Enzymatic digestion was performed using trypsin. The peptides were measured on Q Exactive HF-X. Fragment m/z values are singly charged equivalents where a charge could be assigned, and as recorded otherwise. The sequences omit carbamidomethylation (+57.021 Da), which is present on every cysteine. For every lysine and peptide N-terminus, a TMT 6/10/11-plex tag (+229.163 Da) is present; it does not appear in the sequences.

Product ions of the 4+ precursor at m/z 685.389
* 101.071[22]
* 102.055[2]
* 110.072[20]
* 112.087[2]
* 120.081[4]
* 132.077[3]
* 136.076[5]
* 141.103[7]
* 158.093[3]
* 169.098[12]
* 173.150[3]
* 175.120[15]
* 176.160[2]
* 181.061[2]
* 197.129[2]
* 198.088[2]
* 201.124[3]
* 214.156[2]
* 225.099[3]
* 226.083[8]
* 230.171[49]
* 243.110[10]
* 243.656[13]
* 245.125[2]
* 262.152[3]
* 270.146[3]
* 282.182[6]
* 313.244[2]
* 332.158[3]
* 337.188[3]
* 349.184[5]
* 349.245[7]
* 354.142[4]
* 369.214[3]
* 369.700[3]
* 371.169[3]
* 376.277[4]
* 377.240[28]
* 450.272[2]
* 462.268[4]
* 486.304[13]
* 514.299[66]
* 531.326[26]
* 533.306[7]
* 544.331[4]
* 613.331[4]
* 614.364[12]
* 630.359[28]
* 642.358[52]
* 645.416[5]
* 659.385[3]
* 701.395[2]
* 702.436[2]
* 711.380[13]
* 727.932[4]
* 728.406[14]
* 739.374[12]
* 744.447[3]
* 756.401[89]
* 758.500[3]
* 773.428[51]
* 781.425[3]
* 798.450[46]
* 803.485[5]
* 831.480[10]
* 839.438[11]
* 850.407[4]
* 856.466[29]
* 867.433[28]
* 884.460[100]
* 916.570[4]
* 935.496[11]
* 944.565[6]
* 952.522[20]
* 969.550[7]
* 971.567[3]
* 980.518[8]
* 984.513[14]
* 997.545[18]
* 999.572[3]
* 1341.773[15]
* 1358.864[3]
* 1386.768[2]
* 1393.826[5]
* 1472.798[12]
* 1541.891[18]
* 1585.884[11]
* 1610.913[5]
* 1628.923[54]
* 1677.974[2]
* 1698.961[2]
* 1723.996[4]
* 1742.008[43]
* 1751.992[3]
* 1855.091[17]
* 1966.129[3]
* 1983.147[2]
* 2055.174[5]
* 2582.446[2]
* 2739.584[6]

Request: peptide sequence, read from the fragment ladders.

In neutral form, the 4+ precursor at m/z 685.389 has a mass of 2737.527 Da.

Beginning at water plus a proton (19.018), read the y ions from the C-terminus:
y1 175.120: +156.102 = R
y2 262.152: +87.032 = S
y3 349.184: +87.032 = S
y4 462.268: +113.084 = L/I
y5 533.306: +71.038 = A
y6 630.359: +97.053 = P
y7 701.395: +71.036 = A
y8 798.450: +97.055 = P
y? 984.513: +186.063 = a gap, perhaps W, or A + D, or E + G
y? 1341.773: +357.260 = K(+229.16)
y? 1541.891: +200.118 = a gap, perhaps L/I + S, or T + V
y? 1628.923: +87.032 = S
y? 1742.008: +113.085 = L/I
y? 1855.091: +113.083 = L/I
y? 1983.147: +128.056 = Q
End of the y ladder to MH+: 755.39 = an unassigned stretch

Here is the b series, read from the N-terminus and starting from a proton (1.007):
b1 377.240: +376.233 = F with the terminal +229.16
b2 514.299: +137.059 = H
b3 642.358: +128.059 = Q
b4 756.401: +114.043 = N
b5 884.460: +128.059 = Q
b6 997.545: +113.085 = L/I

These singly charged ions give only part of the sequence: FHQNQLLS{200.118}K{186.063}PAPALSSR. L = Leu or Ile.

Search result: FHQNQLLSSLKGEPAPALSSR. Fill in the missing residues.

200.118 = SL (calculated 200.116)
186.063 = GE (calculated 186.064)
Total: 2737.528 Da calculated, 2737.527 Da from the precursor.

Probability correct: 99%
Peak identities: 175.120: y1, 262.152: y2, 349.184: y3, 462.268: y4, 533.306: y5, 630.359: y6, 701.395: y7, 798.450: y8, 984.513: y10, 1341.773: y11, 727.932: y12 2+, 1541.891: y13, 1628.923: y14, 1742.008: y15, 1855.091: y16, 1983.147: y17, 377.240: b1, 514.299: b2, 642.358: b3, 756.401: b4, 884.460: b5, 997.545: b6, 158.093: y1-NH3, 245.125: y2-NH3, 332.158: y3-NH3, 613.331: y6-NH3, 781.425: y8-NH3, 1610.913: y14-H2O, 1723.996: y15-H2O, 1966.129: y17-NH3, 739.374: b4-NH3, 369.700: b4-H2O 2+, 867.433: b5-NH3, 980.518: b6-NH3, 349.245: a1, 486.304: a2, 614.364: a3, 728.406: a4, 856.466: a5, 969.550: a6, 141.103: internal PA-CO, 169.098: internal PA, 201.124: internal LS, 243.110: internal QN, 282.182: internal PAL, 337.188: internal PAPA, 369.214: internal PALS, 371.169: internal QNQ, 450.272: internal PAPAL, 544.331: internal KGE, 645.416: internal SSLK, 101.071: imm. Q, 102.055: imm. E, 110.072: imm. H, 112.087: imm. R-NH3, 120.081: imm. F, 230.171: intact tag